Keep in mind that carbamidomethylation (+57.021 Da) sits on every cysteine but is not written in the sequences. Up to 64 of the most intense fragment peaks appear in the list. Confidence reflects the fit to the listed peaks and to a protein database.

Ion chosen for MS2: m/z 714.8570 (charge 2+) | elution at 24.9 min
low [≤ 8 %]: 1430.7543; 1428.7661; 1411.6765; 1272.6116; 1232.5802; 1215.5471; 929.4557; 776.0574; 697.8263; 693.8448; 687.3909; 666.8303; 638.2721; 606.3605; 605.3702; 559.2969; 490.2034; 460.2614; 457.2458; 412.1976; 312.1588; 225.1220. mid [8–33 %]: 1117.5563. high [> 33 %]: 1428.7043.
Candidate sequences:
* PVDATEEQVRER	0.85
Elemental formula: C58H97N19O23; Precursor error: -0.7 ppm; Matched intensity: 75%; Cleavages seen: 4 of 11; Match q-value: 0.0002; Protein's organism: Escherichia coli; Neutral mass: 1427.699 Da; Specificity: one end was not made by the enzyme; Order not fixed by the main ion series: P1-V2, A4-E7, Q8-V9, R10-R12
Ion assignments:
* 460.2614 = y3
* 687.3909 = y5
* 1117.5563 = y9
* 1232.5802 = y10
* 312.1588 = b3
* 1215.5471 = y10-NH3
* 1428.7043 = precursor

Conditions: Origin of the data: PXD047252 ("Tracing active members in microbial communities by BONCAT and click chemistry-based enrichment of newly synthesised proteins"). Species in the dataset: Saccharomyces cerevisiae and Escherichia coli str. K-12 substr. W3110. Conditions of this sample: extract: newly synthesised protein eluate (amino acid-blocked streptavidin beads). Peptides were generated by digestion with trypsin. Mass spectrometer used: Bruker Daltonics timsTOF series.